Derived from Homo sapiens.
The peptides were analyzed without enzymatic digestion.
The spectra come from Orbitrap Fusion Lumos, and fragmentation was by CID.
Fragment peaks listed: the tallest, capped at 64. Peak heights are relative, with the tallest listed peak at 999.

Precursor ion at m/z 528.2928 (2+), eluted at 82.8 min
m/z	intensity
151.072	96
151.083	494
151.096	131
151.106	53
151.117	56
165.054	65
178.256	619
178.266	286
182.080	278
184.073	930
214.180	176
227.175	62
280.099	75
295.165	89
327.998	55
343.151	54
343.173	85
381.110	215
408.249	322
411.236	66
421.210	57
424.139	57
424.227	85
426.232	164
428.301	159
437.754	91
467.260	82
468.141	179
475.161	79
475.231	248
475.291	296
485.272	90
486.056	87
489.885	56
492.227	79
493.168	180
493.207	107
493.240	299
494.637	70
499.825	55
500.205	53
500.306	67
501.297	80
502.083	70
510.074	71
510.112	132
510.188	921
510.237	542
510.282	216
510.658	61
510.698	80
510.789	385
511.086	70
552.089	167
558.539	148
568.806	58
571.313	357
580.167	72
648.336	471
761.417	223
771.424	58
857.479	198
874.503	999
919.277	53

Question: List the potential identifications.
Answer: NAVSLYLLY (0.99)

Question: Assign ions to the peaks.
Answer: 182.080 = y(1) | 295.165 = y(2) | 408.249 = y(3) | 571.313 = y(4) | 771.424 = y(6) | 485.272 = b(5) | 648.336 = b(6) | 761.417 = b(7) | 874.503 = b(8) | 467.260 = b(5)-H2O | 857.479 = b(8)-NH3

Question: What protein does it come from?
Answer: Phosphorylase b kinase regulatory subunit beta (PHKB, Q93100), residues 173 to 181.

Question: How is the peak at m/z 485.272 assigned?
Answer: m/z: 485.272 | Ion: b(5) | Description: the first 5 residues (NAVSL), charge 1+

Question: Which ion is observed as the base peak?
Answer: That peak, m/z 874.503, is b(8): the first 8 residues (NAVSLYLL), charge 1+.